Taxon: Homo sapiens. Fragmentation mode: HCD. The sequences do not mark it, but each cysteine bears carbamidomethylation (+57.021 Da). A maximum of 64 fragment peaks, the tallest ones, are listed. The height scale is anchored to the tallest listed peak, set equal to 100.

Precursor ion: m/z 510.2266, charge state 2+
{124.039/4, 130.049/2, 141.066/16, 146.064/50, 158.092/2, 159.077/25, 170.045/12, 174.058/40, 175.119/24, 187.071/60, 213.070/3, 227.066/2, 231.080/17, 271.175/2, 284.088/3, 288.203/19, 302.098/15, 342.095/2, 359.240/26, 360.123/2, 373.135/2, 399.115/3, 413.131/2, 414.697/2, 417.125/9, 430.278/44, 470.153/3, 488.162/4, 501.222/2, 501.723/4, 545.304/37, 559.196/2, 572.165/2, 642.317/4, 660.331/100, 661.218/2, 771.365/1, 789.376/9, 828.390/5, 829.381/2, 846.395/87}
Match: [+42.0106]-MGEDDAALR - 99%
Precursor error: -0.3 ppm; Explained intensity: 91%; From protein: Thyrotropin-releasing hormone-degrading ectoenzyme (TRHDE, Q9UKU6); Residues: 46-54; Species: Homo sapiens
Explained peaks:
- a1+, 146.06
- y1-NH3+, 158.09
- internal-GE-CO, 159.08
- b1+, 174.06
- y1+, 175.12
- internal-GE, 187.07
- b2-H2O+, 213.07
- b2+, 231.08
- y2-NH3+, 271.18
- internal-GED-H2O, 284.09
- y2+, 288.20
- internal-GED, 302.10
- y3+, 359.24
- b3+, 360.12
- internal-DDAA, 373.14
- y8-H2O++, 414.70
- internal-GEDD, 417.13
- y4+, 430.28
- parent-H2O++, 501.22
- y5+, 545.30
- b5-H2O+, 572.17
- y6-H2O+, 642.32
- y6+, 660.33
- b6+, 661.22
- y7-H2O+, 771.37
- y7+, 789.38
- y8-H2O+, 828.39
- y8+, 846.40